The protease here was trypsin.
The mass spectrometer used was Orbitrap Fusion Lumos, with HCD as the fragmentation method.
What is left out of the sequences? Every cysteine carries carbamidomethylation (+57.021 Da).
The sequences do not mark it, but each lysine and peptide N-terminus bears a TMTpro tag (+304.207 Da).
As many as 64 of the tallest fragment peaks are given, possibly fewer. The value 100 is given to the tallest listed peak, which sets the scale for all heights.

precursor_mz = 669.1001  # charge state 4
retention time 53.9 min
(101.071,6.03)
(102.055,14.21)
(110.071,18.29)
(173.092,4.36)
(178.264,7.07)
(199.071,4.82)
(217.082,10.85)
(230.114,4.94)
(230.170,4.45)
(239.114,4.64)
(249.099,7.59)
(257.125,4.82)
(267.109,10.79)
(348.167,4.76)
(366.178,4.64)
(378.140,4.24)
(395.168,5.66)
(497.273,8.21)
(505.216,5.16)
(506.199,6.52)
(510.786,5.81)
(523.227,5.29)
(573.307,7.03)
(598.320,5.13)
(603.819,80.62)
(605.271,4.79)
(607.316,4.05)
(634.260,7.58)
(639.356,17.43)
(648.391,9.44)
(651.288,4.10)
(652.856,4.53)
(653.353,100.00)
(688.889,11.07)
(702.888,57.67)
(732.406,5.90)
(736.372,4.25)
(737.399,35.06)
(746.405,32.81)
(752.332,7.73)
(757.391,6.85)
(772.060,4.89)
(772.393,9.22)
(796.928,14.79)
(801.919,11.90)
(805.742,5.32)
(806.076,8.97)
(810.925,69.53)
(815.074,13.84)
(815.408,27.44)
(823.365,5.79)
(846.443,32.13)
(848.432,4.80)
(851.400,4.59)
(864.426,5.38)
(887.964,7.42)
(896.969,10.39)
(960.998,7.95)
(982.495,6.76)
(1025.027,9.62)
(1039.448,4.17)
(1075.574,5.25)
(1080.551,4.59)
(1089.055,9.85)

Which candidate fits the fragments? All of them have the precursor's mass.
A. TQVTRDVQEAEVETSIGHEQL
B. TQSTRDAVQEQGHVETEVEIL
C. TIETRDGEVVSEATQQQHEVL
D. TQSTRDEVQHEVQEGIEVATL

Answer: C (TIETRDGEVVSEATQQQHEVL).

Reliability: 99%
Identified fragments:
653.353  b9++
603.819  b8++
810.925  b12++
702.888  b10++
737.399  b11-H2O++
746.405  b11++
846.443  b13++
815.408  b19+++ 13C
110.071  imm(H)
102.055  imm(E)
815.074  b19+++
801.919  b12-H2O++
217.082  internal SE
267.109  internal HE
896.969  b14++
1089.055  b17++
1025.027  b16++
648.391  b3
772.393  b18+++ 13C
497.273  y4
960.998  b15++
249.099  internal HE-H2O
887.964  b14-H2O++
982.495  y8
101.071  imm(Q)
510.786  b6++
395.168  internal QHE
864.426  y7-NH3
523.227  internal QQHE
230.114  internal TQ
772.060  b18+++
257.125  internal QQ
199.071  internal SE-H2O
348.167  internal HEV-H2O
366.178  internal HEV
239.114  internal HE-CO
1080.551  b17-NH3++
173.092  internal AT
607.316  y5-H2O